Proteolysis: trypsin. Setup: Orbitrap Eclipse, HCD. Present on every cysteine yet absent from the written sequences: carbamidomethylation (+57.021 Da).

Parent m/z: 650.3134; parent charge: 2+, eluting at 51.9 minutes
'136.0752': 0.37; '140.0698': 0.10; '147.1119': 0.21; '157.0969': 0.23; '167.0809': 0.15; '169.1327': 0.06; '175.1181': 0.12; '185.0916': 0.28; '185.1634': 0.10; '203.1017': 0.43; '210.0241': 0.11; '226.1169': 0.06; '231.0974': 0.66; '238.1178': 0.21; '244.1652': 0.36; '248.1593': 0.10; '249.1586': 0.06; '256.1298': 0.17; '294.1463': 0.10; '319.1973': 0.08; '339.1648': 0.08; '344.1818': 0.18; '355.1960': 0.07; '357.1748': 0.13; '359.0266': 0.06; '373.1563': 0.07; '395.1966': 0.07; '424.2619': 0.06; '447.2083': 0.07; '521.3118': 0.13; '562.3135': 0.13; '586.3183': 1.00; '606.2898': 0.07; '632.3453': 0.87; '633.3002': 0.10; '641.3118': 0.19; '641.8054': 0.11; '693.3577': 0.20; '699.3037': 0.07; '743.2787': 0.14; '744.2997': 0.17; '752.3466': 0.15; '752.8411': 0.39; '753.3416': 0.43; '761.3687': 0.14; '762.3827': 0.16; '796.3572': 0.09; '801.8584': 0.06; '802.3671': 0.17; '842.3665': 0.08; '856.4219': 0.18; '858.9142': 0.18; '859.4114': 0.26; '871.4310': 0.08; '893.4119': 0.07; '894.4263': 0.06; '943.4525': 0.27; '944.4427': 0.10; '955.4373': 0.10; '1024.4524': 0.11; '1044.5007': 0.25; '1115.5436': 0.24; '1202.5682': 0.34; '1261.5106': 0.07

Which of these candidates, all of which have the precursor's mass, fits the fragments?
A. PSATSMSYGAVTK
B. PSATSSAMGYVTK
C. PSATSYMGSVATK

PSATSYMGSVATK, choice C.

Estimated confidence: 0.99
Fragment matches: [(136.0752, "immonium Y"), (147.1119, "y1"), (157.0969, "a2"), (167.0809, "b2-H2O"), (185.0916, "b2"), (238.1178, "b3-H2O"), (248.1593, "y2"), (256.1298, "b3"), (319.1973, "y3"), (339.1648, "b4-H2O"), (357.1748, "b4"), (562.3135, "y6"), (641.3118, "p-H2O²⁺"), (641.8054, "p-NH3²⁺"), (693.3577, "y7"), (856.4219, "y8"), (943.4525, "y9"), (1044.5007, "y10"), (1115.5436, "y11"), (1202.5682, "y12")]